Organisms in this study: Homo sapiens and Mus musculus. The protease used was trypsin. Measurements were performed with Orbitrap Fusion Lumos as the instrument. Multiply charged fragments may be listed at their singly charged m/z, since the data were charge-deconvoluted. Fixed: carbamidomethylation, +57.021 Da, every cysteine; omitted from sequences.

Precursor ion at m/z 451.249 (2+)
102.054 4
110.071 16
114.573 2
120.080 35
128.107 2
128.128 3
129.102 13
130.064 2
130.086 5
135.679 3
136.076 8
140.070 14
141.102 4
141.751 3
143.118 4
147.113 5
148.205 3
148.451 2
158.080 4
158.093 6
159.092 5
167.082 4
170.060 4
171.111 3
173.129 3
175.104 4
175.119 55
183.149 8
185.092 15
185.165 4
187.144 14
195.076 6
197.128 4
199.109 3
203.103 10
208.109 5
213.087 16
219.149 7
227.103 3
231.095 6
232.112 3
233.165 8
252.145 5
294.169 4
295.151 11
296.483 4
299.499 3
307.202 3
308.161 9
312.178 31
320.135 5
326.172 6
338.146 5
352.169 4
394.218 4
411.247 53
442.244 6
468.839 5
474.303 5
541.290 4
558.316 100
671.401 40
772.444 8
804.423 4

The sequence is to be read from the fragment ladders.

Precursor: m/z 451.249; charge: 2+; neutral mass: 900.483 Da.

For the y series, read from the C-terminus and start from water plus a proton (19.018):
y1 175.119: +156.101 = R
y2 312.178: +137.059 = H
y3 411.247: +99.069 = V
y4 558.316: +147.069 = F
y5 671.401: +113.085 = L/I
y6 772.444: +101.043 = T
Spacing between the final y ion and MH+: 129.05 = E

Peptide match ETLFVHR; calc. mass 900.482 Da. The mass differences alone cannot distinguish L from I.

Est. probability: 99%
Interpreted peaks: y1 (175.119) | y2 (312.178) | y3 (411.247) | y4 (558.316) | y5 (671.401) | y6 (772.444) | b2 (231.095) | y1-NH3 (158.093) | y2-H2O (294.169) | y2-NH3 (295.151) | y3-NH3 (394.218) | y4-NH3 (541.290) | b2-H2O (213.087) | b3-H2O (326.172) | a1 (102.054) | a2 (203.103) | precursor-H2O(2+) (442.244) | immonium H (110.071) | immonium F (120.080)